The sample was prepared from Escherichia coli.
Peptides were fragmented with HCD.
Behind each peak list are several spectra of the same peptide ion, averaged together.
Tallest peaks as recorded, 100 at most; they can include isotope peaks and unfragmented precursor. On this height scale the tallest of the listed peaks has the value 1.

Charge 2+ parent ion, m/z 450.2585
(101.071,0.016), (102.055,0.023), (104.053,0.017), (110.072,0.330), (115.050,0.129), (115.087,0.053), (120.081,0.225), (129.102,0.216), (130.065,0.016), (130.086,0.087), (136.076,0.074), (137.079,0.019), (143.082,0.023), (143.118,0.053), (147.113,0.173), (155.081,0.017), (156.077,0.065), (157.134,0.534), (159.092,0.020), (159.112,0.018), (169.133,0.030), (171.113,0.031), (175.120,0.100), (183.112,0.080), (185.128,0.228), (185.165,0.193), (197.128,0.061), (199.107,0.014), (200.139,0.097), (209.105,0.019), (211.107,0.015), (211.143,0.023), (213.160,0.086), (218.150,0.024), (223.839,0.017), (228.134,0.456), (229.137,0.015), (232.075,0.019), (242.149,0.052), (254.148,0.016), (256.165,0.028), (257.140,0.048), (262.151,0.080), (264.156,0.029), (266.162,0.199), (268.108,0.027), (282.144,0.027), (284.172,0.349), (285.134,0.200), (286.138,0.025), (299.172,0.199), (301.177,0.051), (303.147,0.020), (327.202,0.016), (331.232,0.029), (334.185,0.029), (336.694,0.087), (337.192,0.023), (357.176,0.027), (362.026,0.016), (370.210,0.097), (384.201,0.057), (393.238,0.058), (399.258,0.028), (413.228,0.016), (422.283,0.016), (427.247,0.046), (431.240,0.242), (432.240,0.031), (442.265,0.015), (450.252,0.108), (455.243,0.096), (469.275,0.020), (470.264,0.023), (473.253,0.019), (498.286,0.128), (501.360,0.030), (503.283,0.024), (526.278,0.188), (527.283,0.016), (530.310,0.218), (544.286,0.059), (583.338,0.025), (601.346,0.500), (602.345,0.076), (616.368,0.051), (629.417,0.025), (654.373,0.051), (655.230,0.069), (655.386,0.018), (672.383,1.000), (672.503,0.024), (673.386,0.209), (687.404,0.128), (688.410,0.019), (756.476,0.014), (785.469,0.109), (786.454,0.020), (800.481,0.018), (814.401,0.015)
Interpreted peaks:
y1: 147.113
y2: 284.172
y3: 431.240
y4: 530.310
y5: 601.346
y5²⁺: 301.177
y6: 672.383
y6²⁺: 336.694
y7: 785.469
y7²⁺: 393.238
b1: 115.050
b2: 228.134
b3: 299.172
b4: 370.210
b5: 469.275
y1-H2O: 129.102
y1-NH3: 130.086
y2-H2O: 266.162
y3-H2O: 413.228
a2: 200.139
p²⁺: 450.252
AA-CO internal: 115.087
AA internal: 143.082
AV-CO internal: 143.118
IA-CO internal: 157.134
AV internal: 171.113
IA internal: 185.128
AAV internal: 242.149
IAA internal: 256.165
FH-CO internal: 257.140
FH internal: 285.134
VFH internal: 384.201
AVFH internal: 455.243
immonium H: 110.072
immonium F: 120.081
b2 iso1: 229.137
FH internal iso1: 286.138
y6²⁺ iso1: 337.192
y3 iso1: 432.240
y5 iso1: 602.345
y6 iso1: 673.386
Candidate: (+43.01)-AIAAVFHK
Chance of being right: 0.99
Modifications: carbamylation on the N-terminus
Elemental formula: C42H66N12O10